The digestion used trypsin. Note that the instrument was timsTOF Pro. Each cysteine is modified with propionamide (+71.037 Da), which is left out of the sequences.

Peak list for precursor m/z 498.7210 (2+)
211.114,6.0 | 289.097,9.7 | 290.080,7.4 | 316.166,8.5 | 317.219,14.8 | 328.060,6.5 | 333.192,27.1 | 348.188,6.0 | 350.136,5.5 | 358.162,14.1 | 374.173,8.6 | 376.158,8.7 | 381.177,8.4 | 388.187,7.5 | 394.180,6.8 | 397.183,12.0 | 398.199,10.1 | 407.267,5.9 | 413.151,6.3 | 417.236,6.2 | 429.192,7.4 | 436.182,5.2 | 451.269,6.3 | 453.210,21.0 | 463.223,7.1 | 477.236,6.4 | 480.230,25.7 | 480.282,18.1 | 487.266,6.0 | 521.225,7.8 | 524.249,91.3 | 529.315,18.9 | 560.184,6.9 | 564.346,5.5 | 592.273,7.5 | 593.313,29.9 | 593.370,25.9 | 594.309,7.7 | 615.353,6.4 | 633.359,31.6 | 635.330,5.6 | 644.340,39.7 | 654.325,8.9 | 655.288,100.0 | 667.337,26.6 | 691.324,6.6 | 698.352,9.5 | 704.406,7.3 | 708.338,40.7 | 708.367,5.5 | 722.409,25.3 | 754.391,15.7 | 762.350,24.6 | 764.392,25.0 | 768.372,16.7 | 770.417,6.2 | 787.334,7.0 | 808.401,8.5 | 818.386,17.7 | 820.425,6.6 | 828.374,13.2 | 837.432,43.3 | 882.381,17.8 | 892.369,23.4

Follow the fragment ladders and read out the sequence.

Neutral mass 995.427 Da (precursor m/z 498.7210, 2+).

The y series goes from the C-terminus, and its starting value is water plus a proton (19.018):
y2 333.192: +314.174 = a gap that may be K + W (this step gives no order)
y3 480.230: +147.038 = M(+15.99)
y4 593.313: +113.083 = L/I
y5 708.338: +115.025 = D
y6 882.381: +174.043 = C(+71.04)
Delta mass, final y ion to intact peptide (MH+): 114.05 = N

Combined: NCDLM[Oxidation][314.174 Da]. These steps give only the mass of each gap. Leu and Ile weigh the same, so both are written L.

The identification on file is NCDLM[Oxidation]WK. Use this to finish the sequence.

Gap 314.174 -> WK (314.174)
Peptide mass: 995.420 Da (calculated).

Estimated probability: 99%
Assignments:
  333.19 y2
  480.23 y3
  593.31 y4
  708.34 y5
  882.38 y6
  289.10 b2
  316.17 y2-NH3
  529.32 y4-CH4SO
  644.34 y5-CH4SO
  818.39 y6-CH4SO